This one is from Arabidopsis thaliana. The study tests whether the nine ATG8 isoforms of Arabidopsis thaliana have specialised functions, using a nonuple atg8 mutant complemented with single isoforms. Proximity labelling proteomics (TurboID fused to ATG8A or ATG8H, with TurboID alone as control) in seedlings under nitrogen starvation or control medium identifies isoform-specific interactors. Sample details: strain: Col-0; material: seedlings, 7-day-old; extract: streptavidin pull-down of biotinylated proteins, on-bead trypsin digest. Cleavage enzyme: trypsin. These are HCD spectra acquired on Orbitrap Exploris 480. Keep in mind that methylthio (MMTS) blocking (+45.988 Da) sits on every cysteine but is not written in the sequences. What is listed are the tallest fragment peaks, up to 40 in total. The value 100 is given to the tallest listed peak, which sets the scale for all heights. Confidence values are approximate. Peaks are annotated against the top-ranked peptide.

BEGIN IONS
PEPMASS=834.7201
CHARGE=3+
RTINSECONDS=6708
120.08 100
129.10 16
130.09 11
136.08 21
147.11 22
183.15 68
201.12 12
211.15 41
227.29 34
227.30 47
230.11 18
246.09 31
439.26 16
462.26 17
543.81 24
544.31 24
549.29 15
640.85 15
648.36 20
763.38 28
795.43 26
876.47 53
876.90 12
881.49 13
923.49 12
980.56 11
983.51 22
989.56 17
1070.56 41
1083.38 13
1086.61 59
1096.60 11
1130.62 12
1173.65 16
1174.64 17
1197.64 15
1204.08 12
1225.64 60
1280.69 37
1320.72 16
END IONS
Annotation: 147.11 (y1 +K), 462.26 (y4 +SVE), 549.29 (y5 +S), 648.36 (y6 +V), 763.38 (y7 +D), 876.47 (y8 +I), 989.56 (y9 +I), 1086.61 (y10 +P), 543.81 (y10 2+), 1173.65 (y11 +S), 1320.72 (y12 +F), 1083.38 (b10), 129.10 (y1-H2O), 130.09 (y1-NH3), 795.43 (y15-H2O 2+), 183.15 (internal-PI-CO), 211.15 (internal-PI), 439.26 (internal-PIID), 120.08 (F immonium), 136.08 (Y immonium), 544.31 (y10 2+ M+1), 1174.64 (y11 M+1)
Proposed peptide: ANDSYNDDMGVFSPIIDVSSVEK - firm, 99%
Modified residues: none
Molecular formula: C107H164N26O41S
Calculated monoisotopic mass: 2501.1268 Da
Precursor error: +4.7 ppm
Backbone bonds with an ion: 11 of 22
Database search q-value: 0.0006
Observed mass: 2501.138 Da
Residues whose order the peaks leave open: A1-G10, S20-E22